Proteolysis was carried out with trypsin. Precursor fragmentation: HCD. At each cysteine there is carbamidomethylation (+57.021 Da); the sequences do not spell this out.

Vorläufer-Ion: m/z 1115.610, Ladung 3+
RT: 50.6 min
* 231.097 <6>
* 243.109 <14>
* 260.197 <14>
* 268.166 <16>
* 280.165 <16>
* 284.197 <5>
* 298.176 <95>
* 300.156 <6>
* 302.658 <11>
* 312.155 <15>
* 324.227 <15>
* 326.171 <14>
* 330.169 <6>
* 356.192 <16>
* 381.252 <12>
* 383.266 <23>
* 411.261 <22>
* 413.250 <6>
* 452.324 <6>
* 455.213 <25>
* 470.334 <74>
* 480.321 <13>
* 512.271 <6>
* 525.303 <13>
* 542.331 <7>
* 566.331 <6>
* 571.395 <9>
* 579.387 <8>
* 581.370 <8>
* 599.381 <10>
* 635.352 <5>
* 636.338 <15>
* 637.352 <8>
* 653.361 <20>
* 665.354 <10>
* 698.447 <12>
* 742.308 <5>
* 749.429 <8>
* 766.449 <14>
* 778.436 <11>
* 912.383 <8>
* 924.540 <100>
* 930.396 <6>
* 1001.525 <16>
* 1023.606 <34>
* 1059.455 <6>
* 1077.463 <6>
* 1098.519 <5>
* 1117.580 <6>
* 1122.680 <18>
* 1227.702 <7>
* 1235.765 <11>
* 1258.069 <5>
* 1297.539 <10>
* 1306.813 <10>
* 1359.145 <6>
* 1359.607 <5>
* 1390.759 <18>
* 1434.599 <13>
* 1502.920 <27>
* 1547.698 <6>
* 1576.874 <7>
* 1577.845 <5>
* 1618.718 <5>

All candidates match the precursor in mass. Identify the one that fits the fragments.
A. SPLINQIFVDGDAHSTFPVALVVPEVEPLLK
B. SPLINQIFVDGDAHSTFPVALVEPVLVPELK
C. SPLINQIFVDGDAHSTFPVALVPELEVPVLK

SPLINQIFVDGDAHSTFPVALVVPEVEPLLK, listed as A.

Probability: 0.99
Fragment ions:
  260.197 y2
  470.334 y4
  599.381 y5
  698.447 y6
  924.540 y8
  1023.606 y9
  1122.680 y10
  1235.765 y11
  1306.813 y12
  1502.920 y14
  298.176 b3
  411.261 b4
  525.303 b5
  653.361 b6
  766.449 b7
  452.324 y4-H2O
  581.370 y5-H2O
  280.165 b3-H2O
  635.352 b6-H2O
  636.338 b6-NH3
  749.429 b7-NH3
  383.266 a4
  243.109 internal-NQ
  268.166 internal-PVA
  284.197 internal-VAL
  324.227 internal-PLI
  326.171 internal-VPE
  356.192 internal-INQ
  381.252 internal-PVAL
  455.213 internal-PEVE
  480.321 internal-PVALV
  566.331 internal-PLINQ
  579.387 internal-PVALVV
  665.354 internal-PEVEPL